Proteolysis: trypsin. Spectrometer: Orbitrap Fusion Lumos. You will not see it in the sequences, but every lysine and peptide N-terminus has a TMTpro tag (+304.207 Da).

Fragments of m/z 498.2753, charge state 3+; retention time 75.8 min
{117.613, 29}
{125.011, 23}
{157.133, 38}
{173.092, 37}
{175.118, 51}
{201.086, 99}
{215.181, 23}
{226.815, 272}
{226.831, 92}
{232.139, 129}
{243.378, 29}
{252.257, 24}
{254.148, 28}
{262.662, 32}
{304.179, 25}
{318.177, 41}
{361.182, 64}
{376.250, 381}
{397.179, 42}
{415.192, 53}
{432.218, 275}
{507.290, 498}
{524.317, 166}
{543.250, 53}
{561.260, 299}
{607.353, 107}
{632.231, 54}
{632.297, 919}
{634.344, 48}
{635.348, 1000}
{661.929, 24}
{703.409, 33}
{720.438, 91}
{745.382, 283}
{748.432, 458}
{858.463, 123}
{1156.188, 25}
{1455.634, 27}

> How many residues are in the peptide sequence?
The peptide has 11 residues.

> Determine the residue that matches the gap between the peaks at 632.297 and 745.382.
Delta = 113.085; match: leucine or isoleucine (L/I) (residue mass 113.084).

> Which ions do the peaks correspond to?
b3 at 635.348, y6 at 632.297, b2 at 507.290, b4 at 748.432, b1 at 376.250, y5 at 561.260, y7 at 745.382, y4 at 432.218, y2 at 232.139, y8 at 858.463, a3 at 607.353, int(AE) at 201.086, a4 at 720.438, y3 at 361.182, y4-NH3 at 415.192, y5-H2O at 543.250, y1 at 175.118, int(AE-CO) at 173.092

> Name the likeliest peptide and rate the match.
AMQLIAEAEGR
Probability: 0.99
Alternatives: none in contention

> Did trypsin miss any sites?
None were missed.

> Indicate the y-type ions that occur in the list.
y1, y2, y3, y4, y5, y6, y7 and y8.

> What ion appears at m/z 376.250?
The ion b1 accounts for m/z 376.250: the first residue (A), charge 1+.